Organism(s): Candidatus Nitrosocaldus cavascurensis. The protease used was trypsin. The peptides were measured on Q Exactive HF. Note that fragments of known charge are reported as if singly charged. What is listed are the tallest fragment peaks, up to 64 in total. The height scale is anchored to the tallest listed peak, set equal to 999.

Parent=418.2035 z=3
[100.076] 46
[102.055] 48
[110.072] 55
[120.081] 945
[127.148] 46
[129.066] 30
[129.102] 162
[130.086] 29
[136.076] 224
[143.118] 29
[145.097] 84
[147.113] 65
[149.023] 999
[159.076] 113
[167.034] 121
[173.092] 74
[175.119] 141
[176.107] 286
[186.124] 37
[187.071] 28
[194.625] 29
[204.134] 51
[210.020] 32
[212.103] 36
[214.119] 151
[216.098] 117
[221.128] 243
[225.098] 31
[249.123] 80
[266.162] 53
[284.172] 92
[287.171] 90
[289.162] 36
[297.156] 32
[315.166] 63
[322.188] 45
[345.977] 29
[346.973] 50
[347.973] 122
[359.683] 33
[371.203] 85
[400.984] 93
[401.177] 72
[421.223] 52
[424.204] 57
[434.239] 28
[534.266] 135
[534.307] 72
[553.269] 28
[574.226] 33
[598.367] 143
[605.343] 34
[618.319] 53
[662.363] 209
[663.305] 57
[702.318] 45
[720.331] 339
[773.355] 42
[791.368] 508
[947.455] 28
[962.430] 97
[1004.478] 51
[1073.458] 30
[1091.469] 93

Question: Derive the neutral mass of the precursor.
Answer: It comes to 1251.589 Da, via (m/z − 1.00728) × 3.

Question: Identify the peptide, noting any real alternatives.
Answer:
- FTGGVAGEYSHK | 99%

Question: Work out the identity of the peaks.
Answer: 120.081 Imm-F; 791.368 y7+; 720.331 y6+; 221.128 a2+; 136.076 Imm-Y; 129.102 y1-H2O+; 214.119 int. GGV; 534.266 y4+; 216.098 int. TGG; 159.076 int. TG; 284.172 y2+; 371.203 y3+; 249.123 b2+; 147.113 y1+; 315.166 int. TGGV; 663.305 y5+; 110.072 Imm-H; 266.162 y2-H2O+; 1004.478 y10+; 102.055 Imm-E; 702.318 y6-H2O+; 773.355 y7-H2O+; 225.098 int. SH; 129.066 int. AG; 130.086 y1-NH3+; 947.455 y9+; 553.269 y11++; 187.071 int. GE

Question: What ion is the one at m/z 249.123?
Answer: m/z 249.123 is due to b2+, that is, the first 2 residues (FT), charge 1+.

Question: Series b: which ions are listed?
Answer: b2.

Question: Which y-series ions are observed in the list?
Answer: y1, y2, y3, y4, y5, y6, y7, y9, y10 and y11.